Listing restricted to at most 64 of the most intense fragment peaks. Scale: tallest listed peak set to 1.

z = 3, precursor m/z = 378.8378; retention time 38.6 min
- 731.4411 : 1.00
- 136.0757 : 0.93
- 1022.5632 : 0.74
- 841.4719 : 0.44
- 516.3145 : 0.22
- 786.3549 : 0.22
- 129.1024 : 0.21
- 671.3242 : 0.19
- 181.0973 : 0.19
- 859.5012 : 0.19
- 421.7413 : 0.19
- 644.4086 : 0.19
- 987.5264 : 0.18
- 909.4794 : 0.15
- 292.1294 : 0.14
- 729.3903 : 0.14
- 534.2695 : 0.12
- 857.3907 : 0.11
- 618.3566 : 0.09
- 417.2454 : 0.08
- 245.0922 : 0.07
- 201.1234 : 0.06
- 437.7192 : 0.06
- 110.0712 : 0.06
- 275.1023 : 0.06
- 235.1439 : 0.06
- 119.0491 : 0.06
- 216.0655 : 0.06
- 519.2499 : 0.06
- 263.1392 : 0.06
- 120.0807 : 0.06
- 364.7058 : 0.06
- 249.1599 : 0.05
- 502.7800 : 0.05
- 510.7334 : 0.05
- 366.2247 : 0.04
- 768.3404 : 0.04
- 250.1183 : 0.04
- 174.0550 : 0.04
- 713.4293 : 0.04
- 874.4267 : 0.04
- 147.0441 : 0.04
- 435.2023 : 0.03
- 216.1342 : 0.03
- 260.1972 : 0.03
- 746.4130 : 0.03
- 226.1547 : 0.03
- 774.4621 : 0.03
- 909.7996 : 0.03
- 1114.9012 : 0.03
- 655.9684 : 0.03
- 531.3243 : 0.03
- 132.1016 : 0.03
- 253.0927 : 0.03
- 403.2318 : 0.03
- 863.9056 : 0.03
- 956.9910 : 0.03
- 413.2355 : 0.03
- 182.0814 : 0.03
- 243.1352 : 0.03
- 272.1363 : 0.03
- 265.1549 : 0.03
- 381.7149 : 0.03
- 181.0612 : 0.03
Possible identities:
  NYADHVREM | very strong, 99%
Formula: C47H71N15O16S
Precursor error: -0.7 ppm
Share of listed intensity explained: 24%
Backbone bonds with an ion: 6 of 8
From protein: Oxaloacetate tautomerase FAHD1, mitochondrial (FAHD1, Q6P587)
Position in protein: 23-31
Neutral mass: 1133.492 Da
Labelled peaks: [(110.0712, "imm. H"), (136.0757, "imm. Y"), (250.1183, "a2"), (435.2023, "y3"), (510.7334, "y8^2"), (534.2695, "y4"), (671.3242, "y5"), (768.3404, "y6-H2O"), (786.3549, "y6"), (857.3907, "y7")]

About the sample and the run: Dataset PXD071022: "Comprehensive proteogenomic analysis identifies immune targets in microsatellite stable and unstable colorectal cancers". Organism of origin: Homo sapiens. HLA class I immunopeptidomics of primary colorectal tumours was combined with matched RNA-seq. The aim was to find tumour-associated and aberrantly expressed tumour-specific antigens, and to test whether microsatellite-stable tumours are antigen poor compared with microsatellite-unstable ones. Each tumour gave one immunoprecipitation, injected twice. Recorded for this sample: material: primary tumor tissue (large intestine); clinical group: colorectal adenocarcinoma; extract: HLA class I peptides (W6/32 immunoprecipitation). No digest: the peptides were measured without adding a protease. Instrument = Orbitrap Ascend.